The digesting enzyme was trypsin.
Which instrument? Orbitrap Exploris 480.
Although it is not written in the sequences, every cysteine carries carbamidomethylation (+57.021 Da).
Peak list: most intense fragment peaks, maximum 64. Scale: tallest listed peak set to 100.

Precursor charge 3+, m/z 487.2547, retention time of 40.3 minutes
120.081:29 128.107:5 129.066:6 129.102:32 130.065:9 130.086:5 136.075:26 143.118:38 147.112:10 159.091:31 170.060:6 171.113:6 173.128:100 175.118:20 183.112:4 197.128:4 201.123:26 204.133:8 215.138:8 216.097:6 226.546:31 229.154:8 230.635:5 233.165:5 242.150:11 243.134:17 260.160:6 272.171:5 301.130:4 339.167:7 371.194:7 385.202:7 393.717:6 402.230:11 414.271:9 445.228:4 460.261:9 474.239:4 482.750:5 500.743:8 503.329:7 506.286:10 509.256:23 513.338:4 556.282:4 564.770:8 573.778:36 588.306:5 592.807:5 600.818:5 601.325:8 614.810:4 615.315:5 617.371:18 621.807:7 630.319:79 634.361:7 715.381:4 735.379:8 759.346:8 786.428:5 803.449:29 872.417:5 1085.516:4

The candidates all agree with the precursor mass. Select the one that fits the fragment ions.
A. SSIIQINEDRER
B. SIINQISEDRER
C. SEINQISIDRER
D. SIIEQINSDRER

Option D. How many b and y ions does each candidate match? 3 for A, 6 for B, 3 for C and 8 for D.

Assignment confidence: very strong, 99%
Peak annotations:
175.118,y1
460.261,y3
230.635,y3^2
445.228,y7^2
509.256,y8^2
573.778,y9^2
630.319,y10^2
201.123,b2
872.417,y7-17
500.743,y8-17^2
564.770,y9-18^2
621.807,y10-17^2
183.112,b2-18
173.128,a2
215.138,int IE-28
242.150,int QI
243.134,int IE
371.194,int IEQ